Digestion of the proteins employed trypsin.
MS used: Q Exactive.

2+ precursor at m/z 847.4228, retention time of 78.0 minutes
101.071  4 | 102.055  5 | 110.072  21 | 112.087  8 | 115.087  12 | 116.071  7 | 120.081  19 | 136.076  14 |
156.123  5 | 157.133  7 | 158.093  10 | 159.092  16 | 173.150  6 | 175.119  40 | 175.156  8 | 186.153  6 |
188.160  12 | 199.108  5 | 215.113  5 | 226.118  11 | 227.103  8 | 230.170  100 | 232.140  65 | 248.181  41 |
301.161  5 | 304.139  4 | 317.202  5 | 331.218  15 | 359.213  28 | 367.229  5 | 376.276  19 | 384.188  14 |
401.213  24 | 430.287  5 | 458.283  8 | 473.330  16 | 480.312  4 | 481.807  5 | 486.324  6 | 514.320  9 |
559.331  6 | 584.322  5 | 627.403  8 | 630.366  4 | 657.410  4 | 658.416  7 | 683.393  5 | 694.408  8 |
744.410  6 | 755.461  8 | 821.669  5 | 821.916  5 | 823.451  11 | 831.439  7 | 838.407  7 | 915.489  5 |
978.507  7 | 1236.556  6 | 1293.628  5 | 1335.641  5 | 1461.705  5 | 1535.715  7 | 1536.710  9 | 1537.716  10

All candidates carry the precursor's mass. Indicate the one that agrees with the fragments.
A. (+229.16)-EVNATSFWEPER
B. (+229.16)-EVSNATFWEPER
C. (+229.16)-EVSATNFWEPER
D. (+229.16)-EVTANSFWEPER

Answer: D, (+229.16)-EVTANSFWEPER.

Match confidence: 99%
Matched peaks: 102.055 = Imm-E, 112.087 = Imm-R-NH3, 120.081 = Imm-F, 158.093 = y(1)-NH3, 159.092 = Imm-W, 175.119 = y(1), 230.170 = whole tag, 331.218 = a(1), 359.213 = b(1), 384.188 = y(3)-NH3, 401.213 = y(3), 430.287 = a(2), 458.283 = b(2), 559.331 = b(3), 630.366 = b(4), 744.410 = b(5), 831.439 = b(6), 838.407 = p-H2O++, 978.507 = b(7), 1236.556 = y(10), 1293.628 = b(9), 1335.641 = y(11)